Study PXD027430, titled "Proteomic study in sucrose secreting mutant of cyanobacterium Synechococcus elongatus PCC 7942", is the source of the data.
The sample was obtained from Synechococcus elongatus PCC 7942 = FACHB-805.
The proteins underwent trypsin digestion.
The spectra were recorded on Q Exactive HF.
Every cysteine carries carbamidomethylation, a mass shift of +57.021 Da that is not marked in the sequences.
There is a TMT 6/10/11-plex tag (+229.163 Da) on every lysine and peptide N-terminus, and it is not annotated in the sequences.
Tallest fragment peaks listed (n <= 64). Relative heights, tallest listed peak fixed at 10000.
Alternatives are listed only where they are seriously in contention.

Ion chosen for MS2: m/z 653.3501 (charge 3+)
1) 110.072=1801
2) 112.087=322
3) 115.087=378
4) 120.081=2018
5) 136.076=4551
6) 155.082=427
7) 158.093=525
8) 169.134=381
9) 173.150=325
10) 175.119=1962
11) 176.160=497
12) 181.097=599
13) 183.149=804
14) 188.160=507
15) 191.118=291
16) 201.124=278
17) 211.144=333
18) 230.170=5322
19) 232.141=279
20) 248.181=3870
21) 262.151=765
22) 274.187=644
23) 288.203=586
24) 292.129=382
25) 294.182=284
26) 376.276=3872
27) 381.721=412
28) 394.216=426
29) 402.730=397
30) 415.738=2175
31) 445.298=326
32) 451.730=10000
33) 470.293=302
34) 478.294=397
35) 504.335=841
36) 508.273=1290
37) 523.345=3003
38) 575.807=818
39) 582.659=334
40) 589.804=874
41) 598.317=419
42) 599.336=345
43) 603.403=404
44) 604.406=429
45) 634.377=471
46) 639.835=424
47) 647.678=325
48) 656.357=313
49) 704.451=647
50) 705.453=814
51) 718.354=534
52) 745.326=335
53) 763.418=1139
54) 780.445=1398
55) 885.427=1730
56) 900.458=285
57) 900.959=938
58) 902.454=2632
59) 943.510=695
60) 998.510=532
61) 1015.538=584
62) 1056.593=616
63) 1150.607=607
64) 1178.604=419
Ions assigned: 376.276 is y_1 +K | 523.345 is y_2 +F | 780.445 is y_4 +QE | 943.510 is y_5 +Y | 1056.593 is y_6 +L | 394.216 is b_5^2+ | 902.454 is b_6 +D | 451.730 is b_6^2+ | 1015.538 is b_7 +L | 508.273 is b_7^2+ | 1178.604 is b_8 +Y | 589.804 is b_8^2+ | 718.354 is b_10^2+ +QE | 634.377 is y_3-H2O | 763.418 is y_4-NH3 | 381.721 is y_4-H2O^2+ | 470.293 is b_2-NH3 | 599.336 is b_3-NH3 | 656.357 is b_4-NH3 | 885.427 is b_6-NH3 | 998.510 is b_7-NH3 | 1150.607 is a_8 | 647.678 is precursor-NH3^3+ | 292.129 is internal YQ | 112.087 is imm. R-NH3 | 120.081 is imm. F | 136.076 is imm. Y | 230.170 is tag ion
Putative IDs:
- TREGNDLYQEFK, 99%
Mods: only the fixed ones
Chemical formula: C81[13C]8H138N20[15N]2O27
Theoretical neutral mass: 1957.0311 Da
Share of listed intensity explained: 64%
Protein match: ATP synthase subunit beta (atpD, Q31KS4)
Position in protein: 196-207
Residues whose order the peaks leave open: T1-N5, Q9-E10